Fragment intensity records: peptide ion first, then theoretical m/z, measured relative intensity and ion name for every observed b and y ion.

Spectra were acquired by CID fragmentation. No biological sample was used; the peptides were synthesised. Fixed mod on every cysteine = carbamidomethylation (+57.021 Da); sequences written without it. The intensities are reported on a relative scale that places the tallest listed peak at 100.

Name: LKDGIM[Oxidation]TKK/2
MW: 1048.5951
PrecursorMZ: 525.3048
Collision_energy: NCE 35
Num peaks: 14
242.186 22 b2
275.208 1 y2
357.213 19 b3
376.255 4 y3
404.715 4 y7 2+
414.235 4 b4
452.252 4 b8 2+
468.763 36 y8 2+
636.375 4 y5
674.354 3 b6
693.396 34 y6
775.402 3 b7
808.423 100 y7
903.497 23 b8

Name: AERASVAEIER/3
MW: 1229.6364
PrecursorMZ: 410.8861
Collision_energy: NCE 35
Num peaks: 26
175.119 37 y1
201.087 33 b2
209.126 12 y3 2+
214.616 2 b4 2+
258.132 13 b5 2+
273.648 15 y4 2+
304.162 46 y2
307.666 27 b6 2+
309.166 96 y5 2+
343.185 63 b7 2+
357.188 13 b3
358.701 31 y6 2+
402.217 71 y7 2+
417.246 92 y3
428.225 14 b4
437.735 6 y8 2+
464.248 35 b9 2+
515.257 37 b5
528.770 27 b10 2+
546.288 100 y4
580.307 9 y10 2+
614.326 73 b6
617.325 51 y5
685.363 27 b7
716.394 2 y6
814.405 14 b8

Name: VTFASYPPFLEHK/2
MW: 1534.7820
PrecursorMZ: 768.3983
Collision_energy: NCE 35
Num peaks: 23
284.172 2 y2
348.192 2 b3
413.214 2 y3
419.229 3 b4
434.240 2 y7 2+
506.261 2 b5
526.298 4 y4
559.287 2 y9 2+
594.806 2 y10 2+
668.340 22 y11 2+
669.324 12 b6
673.367 3 y5
695.346 3 b12 2+
718.864 3 y12 2+
867.472 100 y7
1010.498 2 b9
1030.536 18 y8
1117.568 18 y9
1123.582 1 b10
1188.605 6 y10
1252.625 2 b11
1335.673 2 y11
1389.684 3 b12

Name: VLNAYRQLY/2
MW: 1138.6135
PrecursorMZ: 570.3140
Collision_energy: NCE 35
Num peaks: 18
182.081 11 y1
213.160 34 b2
295.165 5 y2
327.203 5 b3
398.240 6 b4
407.216 5 y6 2+
423.224 12 y3
464.238 15 y7 2+
479.777 100 b8 2+
520.780 14 y8 2+
561.303 23 b5
579.325 8 y4
717.404 5 b6
742.388 17 y5
813.425 40 y6
845.463 11 b7
927.468 26 y7
958.547 17 b8

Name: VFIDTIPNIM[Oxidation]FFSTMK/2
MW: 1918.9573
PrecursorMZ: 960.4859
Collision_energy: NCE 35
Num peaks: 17
360.228 1 b3
466.233 2 y4
475.255 4 b4
576.303 7 b5
616.296 2 y10 2+
672.838 7 y11 2+
689.387 22 b6
760.370 2 y6
837.417 3 y14 2+
907.405 5 y7
910.952 1 y15 2+
1013.567 1 b9
1134.532 2 y9
1231.585 100 y10
1344.669 4 y11
1445.717 2 y12
1560.744 2 y13

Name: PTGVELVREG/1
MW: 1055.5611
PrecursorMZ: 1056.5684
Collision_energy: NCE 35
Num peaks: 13
355.198 8 b4
361.183 6 y3
460.251 10 y4
484.240 12 b5
573.336 83 y5
597.324 49 b6
696.393 29 b7
702.378 9 y6
801.446 20 y7
852.494 75 b8
858.468 34 y8
959.516 16 y9
981.536 100 b9

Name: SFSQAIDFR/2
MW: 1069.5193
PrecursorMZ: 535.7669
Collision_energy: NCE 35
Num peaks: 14
175.119 3 y1
235.108 28 b2
322.187 57 y2
418.717 37 y7 2+
437.214 58 y3
450.198 9 b4
492.251 4 y8 2+
521.235 25 b5
550.298 52 y4
621.336 53 y5
634.320 26 b6
749.394 40 y6
836.426 100 y7
896.415 4 b8

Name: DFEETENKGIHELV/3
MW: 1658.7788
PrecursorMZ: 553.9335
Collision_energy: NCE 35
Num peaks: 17
263.103 16 b2
392.145 5 b3
398.240 1 y7 2+
455.261 5 y8 2+
497.272 4 y4
519.783 6 y9 2+
521.188 6 b4
525.722 4 b9 2+
570.306 11 y10 2+
622.235 1 b5
634.828 25 y11 2+
650.794 1 b11 2+
667.377 4 y6
699.349 100 y12 2+
715.315 7 b12 2+
771.857 39 b13 2+
772.883 8 y13 2+

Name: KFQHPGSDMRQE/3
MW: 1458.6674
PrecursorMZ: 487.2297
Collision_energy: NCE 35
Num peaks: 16
339.647 2 y5 2+
348.185 2 b6 2+
383.163 1 y6 2+
432.220 2 y3
449.214 5 b8 2+
460.201 100 y8 2+
528.730 4 y9 2+
541.288 31 b4
563.261 11 y4
592.785 2 b10 2+
656.814 2 b11 2+
666.294 19 y11 2+
678.288 2 y5
765.320 5 y6
822.341 4 y7
919.394 5 y8

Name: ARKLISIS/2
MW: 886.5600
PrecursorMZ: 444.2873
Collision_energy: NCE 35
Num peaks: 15
219.134 7 y2
228.146 4 b2
291.708 8 b5 2+
306.166 1 y3
330.718 4 y6 2+
335.224 12 b6 2+
356.240 7 b3
391.766 100 b7 2+
408.769 4 y7 2+
419.250 3 y4
469.325 8 b4
582.409 54 b5
660.429 3 y6
669.441 22 b6
782.525 3 b7

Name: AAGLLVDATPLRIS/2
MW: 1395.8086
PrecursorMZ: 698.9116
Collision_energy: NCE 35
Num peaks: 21
219.134 2 y2
313.187 7 b4
375.235 9 y3
426.271 21 b5
488.319 2 y4
525.340 27 b6
585.372 100 y5
589.848 87 b12 2+
599.364 2 y11 2+
627.874 3 y12 2+
640.366 13 b7
646.390 57 b13 2+
686.420 31 y6
711.404 11 b8
757.457 17 y7
812.451 49 b9
872.484 60 y8
971.552 44 y9
1022.588 8 b11
1084.636 18 y10
1178.689 12 b12

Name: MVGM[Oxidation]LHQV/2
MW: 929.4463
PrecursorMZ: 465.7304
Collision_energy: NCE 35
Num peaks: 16
231.116 24 b2
246.145 3 y2
288.138 2 b3
343.162 2 b6 2+
350.676 3 y6 2+
383.204 6 y3
400.210 8 y7 2+
407.191 23 b7 2+
435.173 7 b4
496.288 7 y4
548.257 3 b5
643.323 2 y5
685.316 7 b6
700.345 100 y6
799.413 13 y7
813.375 2 b7

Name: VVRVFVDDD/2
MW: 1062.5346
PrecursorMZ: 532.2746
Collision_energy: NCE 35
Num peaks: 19
199.144 5 b2
249.072 20 y2
350.729 4 b6 2+
355.245 25 b3
364.099 30 y3
408.242 8 b7 2+
433.206 11 y7 2+
454.314 26 b4
463.167 27 y4
465.756 89 b8 2+
482.740 10 y8 2+
601.382 46 b5
610.235 11 y5
700.450 100 b6
709.304 22 y6
815.477 45 b7
865.405 21 y7
930.504 12 b8
964.473 1 y8